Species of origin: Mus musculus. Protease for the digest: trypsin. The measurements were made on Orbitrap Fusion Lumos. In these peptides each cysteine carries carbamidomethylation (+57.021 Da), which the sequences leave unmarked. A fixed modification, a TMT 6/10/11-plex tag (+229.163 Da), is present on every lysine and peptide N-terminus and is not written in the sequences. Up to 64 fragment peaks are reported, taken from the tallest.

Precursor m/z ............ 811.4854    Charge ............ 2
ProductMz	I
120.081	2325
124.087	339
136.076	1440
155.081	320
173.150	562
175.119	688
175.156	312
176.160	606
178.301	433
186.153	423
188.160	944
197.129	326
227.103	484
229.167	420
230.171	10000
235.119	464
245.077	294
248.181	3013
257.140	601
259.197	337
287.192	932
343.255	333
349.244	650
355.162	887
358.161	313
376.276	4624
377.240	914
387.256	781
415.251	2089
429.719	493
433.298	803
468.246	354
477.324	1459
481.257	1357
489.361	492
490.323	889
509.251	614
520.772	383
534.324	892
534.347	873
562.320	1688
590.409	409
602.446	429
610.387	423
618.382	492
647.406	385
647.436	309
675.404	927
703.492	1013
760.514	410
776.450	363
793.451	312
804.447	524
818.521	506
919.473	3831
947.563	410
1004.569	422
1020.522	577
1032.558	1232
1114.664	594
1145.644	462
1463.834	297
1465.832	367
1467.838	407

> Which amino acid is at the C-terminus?
Lysine, K.

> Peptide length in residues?
Residue count: 10.

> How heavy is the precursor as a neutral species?
Result 1620.956 Da; calc: (m/z − 1.00728) × 2.

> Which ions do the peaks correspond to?
120.081	immonium F
230.171	tag ion
259.197	a1
287.192	b1
358.161	internal IED
376.276	y1
387.256	a2
415.251	b2
477.324	y2
534.324	a3
562.320	b3
590.409	y3
647.406	a4
675.404	b4
703.492	y4
776.450	a5
804.447	b5
818.521	y5
919.473	b6
947.563	y6
1004.569	a7
1032.558	b7
1145.644	b8

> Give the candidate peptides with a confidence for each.
GQFIEDLITK - confident, 99%

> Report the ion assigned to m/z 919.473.
m/z 919.473 is labelled b6, which refers to the first 6 residues (GQFIED), charge 1+.

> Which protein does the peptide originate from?
Activating signal cointegrator 1 (Trip4, Q9QXN3), residues 61 to 70.

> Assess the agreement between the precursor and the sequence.
Theoretical m/z = 811.4819, thus error = +4.3 ppm.

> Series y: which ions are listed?
y1, y2, y3, y4, y5 and y6.